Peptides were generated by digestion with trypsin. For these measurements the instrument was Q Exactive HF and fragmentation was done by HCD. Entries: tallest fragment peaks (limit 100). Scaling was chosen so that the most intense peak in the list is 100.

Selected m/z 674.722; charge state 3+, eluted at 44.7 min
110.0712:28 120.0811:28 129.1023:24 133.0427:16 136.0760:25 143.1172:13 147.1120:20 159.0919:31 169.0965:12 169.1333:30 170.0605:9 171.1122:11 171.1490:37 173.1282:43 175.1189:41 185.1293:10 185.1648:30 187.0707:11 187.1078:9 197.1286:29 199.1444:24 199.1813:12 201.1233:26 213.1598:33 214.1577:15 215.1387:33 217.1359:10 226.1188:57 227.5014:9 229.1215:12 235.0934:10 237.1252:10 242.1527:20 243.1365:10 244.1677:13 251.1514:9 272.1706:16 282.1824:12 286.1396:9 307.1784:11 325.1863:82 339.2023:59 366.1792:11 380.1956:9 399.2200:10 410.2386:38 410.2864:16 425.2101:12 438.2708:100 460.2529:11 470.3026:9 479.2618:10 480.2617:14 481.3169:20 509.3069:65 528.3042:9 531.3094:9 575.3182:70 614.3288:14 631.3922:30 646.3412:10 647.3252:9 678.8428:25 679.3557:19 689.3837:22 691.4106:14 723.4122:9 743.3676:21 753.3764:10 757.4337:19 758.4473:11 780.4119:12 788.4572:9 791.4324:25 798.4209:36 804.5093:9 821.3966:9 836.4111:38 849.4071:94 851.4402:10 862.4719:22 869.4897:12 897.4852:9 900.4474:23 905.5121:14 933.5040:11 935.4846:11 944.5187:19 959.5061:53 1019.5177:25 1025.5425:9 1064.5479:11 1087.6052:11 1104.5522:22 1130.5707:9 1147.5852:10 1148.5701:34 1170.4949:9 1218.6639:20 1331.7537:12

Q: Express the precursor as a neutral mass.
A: 2021.144 Da, the result of (m/z minus 1.00728) times 3.

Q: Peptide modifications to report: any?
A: Yes, carbamidomethylation on C12.

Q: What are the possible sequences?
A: IVVEHLIMKPAC(+57.02)PLFVR (confidence 0.99)

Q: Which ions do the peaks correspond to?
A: Imm-H at 110.0712, Imm-F at 120.0811, Imm-C(cam) at 133.0427, y1 at 175.1189, a2 at 185.1648, b2 at 213.1598, y8++ at 480.2617, y5 at 631.3922, b6 at 691.4106, y6 at 791.4324, b7 at 804.5093, y7 at 862.4719, y15++ at 905.5121, y8 at 959.5061, y9 at 1087.6052, y10 at 1218.6639, y11 at 1331.7537

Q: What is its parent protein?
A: Transmembrane protein 33 (TMEM33, A0ABI0P2V6), residues 213 to 229.

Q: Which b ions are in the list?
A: b2, b6 and b7.